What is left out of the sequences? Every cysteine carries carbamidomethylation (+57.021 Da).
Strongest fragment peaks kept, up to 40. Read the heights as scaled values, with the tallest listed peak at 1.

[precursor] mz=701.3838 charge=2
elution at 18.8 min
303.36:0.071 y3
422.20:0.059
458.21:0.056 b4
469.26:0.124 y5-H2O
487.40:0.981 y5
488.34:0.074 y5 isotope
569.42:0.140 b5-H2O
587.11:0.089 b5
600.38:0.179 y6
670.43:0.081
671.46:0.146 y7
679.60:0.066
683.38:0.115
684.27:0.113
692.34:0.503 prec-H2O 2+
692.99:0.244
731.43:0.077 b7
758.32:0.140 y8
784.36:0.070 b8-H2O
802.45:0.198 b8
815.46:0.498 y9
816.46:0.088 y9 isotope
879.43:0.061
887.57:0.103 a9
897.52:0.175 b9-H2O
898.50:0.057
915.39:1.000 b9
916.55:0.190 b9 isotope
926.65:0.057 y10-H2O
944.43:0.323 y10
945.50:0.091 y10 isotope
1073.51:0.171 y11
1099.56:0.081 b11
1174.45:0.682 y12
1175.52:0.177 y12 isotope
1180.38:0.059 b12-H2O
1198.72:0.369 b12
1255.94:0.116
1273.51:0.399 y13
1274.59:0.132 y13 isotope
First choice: KVTEEGSALPSVGK
Probability correct: 0.99
Alternatives: none
Modified residues: none | Precursor error: +1.4 ppm | Share of listed intensity explained: 89% | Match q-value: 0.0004 | Organism: Anaerotignum neopropionicum | Neutral mass: 1400.753 Da | Cleavage: one end was not made by the enzyme | Order not fixed by the main ion series: P10-S11, G13-K14

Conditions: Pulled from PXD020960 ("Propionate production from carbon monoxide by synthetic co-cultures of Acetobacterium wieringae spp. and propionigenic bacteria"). Organisms in this study: Acetobacterium wieringae and Anaerotignum neopropionicum DSM 3847. The sample: strain: Acetobacterium wieringae strain JM + Anaerotignum neopropionicum DSM 3847; material: cell pellet; treatment: carbon monoxide with 20 mM acetate; medium: basal medium with 1 mM formate, 0.1 g/L yeast extract, 20 mM acetate, CO/N2/CO2 (50:30:20) headspace; time: day 15; extract: SDS lysate, in-gel trypsin digest; fraction: gel slice 3. Cleavage enzyme: trypsin. These are CID spectra acquired on LTQ Orbitrap. Fragments were measured at unit resolution, so match them within 0.5 m/z.